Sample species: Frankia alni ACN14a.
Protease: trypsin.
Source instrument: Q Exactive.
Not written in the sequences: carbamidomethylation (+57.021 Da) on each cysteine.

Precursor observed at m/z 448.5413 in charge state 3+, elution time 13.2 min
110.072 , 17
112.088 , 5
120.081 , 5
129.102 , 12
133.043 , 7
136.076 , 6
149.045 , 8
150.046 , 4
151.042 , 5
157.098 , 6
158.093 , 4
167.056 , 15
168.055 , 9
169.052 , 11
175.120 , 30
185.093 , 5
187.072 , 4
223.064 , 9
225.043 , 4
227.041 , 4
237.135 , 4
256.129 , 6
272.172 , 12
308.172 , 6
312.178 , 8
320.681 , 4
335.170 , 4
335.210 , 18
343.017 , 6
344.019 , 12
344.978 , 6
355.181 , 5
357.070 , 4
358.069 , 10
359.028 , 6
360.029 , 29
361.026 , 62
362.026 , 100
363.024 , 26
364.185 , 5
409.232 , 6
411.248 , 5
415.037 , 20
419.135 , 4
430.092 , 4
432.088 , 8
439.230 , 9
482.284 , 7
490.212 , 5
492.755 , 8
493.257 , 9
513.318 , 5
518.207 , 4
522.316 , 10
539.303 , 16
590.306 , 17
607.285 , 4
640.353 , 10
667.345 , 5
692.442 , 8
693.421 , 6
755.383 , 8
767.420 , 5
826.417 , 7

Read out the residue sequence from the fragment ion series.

Precursor m/z 448.5413 at 3+ works out to 1342.602 Da neutral mass.

y series, read from the C-terminus, beginning at water plus a proton (19.018):
y1 175.120: +156.102 = R
y2 312.178: +137.058 = H
y3 411.248: +99.070 = V
y4 482.284: +71.036 = A
y5 539.303: +57.019 = G
y6 640.353: +101.050 = T
y7 755.383: +115.030 = D
y8 826.417: +71.034 = A
Step from the final y ion to the whole peptide (MH+): 517.19 = a gap of unknown composition

b-ion series, N-terminus onward, starting at 1.007 (a proton):
b 419.135: +418.128 = a gap of unknown composition
b 518.207: +99.072 = V

These singly charged ions give only part of the sequence: {418.128}VADTGAVHR.

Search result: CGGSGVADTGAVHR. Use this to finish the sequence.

418.128 = C(+57.02)GGSG (calculated 418.127)
Whole peptide: calculated 1342.605 Da, measured 1342.602.

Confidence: 99%
Peaks accounted for: {"imm(H)": 110.072, "imm(R-NH3)": 112.088, "a1": 133.043, "y1-NH3": 158.093, "y1": 175.120, "y2": 312.178, "y6++": 320.681, "y3": 411.248, "b5": 419.135, "y4": 482.284, "a6": 490.212, "b6": 518.207, "y5": 539.303, "y6": 640.353, "y7": 755.383, "y8": 826.417}